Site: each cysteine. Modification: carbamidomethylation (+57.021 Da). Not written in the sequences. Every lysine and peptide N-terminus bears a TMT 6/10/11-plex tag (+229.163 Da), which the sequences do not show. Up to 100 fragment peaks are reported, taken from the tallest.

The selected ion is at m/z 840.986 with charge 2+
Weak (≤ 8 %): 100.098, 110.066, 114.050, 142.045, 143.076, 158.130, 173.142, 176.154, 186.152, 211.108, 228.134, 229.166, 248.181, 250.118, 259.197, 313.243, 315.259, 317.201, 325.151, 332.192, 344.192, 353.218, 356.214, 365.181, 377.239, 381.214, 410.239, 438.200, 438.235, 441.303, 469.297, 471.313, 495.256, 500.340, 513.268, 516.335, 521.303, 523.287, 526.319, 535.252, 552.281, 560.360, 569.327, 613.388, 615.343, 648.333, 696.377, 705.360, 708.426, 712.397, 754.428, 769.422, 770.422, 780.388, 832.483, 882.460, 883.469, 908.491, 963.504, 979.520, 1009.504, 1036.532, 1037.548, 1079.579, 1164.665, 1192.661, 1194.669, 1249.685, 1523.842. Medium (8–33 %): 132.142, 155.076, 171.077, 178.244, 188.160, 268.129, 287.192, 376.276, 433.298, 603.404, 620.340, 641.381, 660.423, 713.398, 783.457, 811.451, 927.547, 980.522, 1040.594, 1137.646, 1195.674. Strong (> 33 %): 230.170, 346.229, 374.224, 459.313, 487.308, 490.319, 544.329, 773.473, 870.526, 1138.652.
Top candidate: GSLGPP(+15.99)GPP(+15.99)GLGGK
Confidence: 0.90
Chemical formula: C69[13C]8H127N17[15N]2O22
Monoisotopic mass: 1679.9612 Da
Share of listed intensity explained: 72%
Bond coverage: 13 of 13
From protein: Collagen alpha-3(IX) chain (COL9A3, Q14050)
Position in protein: 104-117
Precursor neutral mass: 1679.957 Da
Stretches of unproven order: none
Assigned peaks:
internal P(+15.99)G	171.077
internal PP(+15.99)	211.108
internal GLG	228.134
cleaved tag	230.170
a1	259.197
internal GPP(+15.99)	268.129
b1	287.192
internal GPP(+15.99)G	325.151
a2	346.229
b2-H2O	356.214
internal PP(+15.99)GP	365.181
b2	374.224
y1	376.276
internal LGPP(+15.99)	381.214
y2	433.298
internal P(+15.99)GPP(+15.99)G	438.200
internal PP(+15.99)GLG	438.235
a3	459.313
b3-H2O	469.297
b3	487.308
y3	490.319
internal PP(+15.99)GLGG	495.256
a4	516.335
b4-H2O	526.319
internal PP(+15.99)GPP(+15.99)G	535.252
b4	544.329
y10^2	569.327
y4	603.404
a5	613.388
b5	641.381
y5	660.423
b6	754.428
y6	773.473
a7	783.457
b7	811.451
y7	870.526
y8	927.547
y9	1040.594
y10	1137.646
y11	1194.669

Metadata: Material from Homo sapiens was analysed. Sample conditions: material: secretome (cell culture supernatant). The peptides come from proteins digested with trypsin. Spectrometer: Q Exactive.